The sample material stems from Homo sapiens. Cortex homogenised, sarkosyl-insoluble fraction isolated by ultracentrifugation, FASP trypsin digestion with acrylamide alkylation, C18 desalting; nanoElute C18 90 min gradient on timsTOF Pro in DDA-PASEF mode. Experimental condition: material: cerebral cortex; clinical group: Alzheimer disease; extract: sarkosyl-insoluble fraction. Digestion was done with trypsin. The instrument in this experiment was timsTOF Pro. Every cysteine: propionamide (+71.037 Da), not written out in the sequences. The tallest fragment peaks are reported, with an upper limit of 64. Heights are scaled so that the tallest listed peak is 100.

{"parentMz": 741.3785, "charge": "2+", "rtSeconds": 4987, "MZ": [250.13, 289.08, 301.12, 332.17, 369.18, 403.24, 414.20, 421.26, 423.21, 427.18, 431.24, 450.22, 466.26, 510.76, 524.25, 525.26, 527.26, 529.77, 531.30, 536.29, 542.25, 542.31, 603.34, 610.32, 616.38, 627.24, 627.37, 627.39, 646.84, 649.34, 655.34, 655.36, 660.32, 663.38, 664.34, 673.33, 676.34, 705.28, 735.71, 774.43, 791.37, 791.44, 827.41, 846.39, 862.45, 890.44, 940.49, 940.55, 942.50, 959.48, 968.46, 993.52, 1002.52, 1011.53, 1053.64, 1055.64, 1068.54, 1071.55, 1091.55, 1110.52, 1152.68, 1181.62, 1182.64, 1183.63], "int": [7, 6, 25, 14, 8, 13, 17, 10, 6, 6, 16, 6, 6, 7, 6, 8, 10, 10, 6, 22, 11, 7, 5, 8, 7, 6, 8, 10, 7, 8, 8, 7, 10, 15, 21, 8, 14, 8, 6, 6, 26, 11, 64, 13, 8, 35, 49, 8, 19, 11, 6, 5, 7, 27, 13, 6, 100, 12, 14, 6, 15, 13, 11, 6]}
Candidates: {"GDQLGALYQDFVR": "99%"}
Monoisotopic mass: 1480.7310 Da | Precursor mass error: +7.7 ppm | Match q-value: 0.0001 | Termini: one end was not made by the enzyme
Assigned peaks: 301.12: b3 | 414.20: b4 | 421.26: y3 | 524.25: b6-H2O | 536.29: y4 | 542.25: b6 | 646.84: y11-NH3^2 | 655.34: b7 | 664.34: y5 | 827.41: y6 | 940.49: y7 | 993.52: y8-H2O | 1011.53: y8 | 1068.54: y9 | 1181.62: y10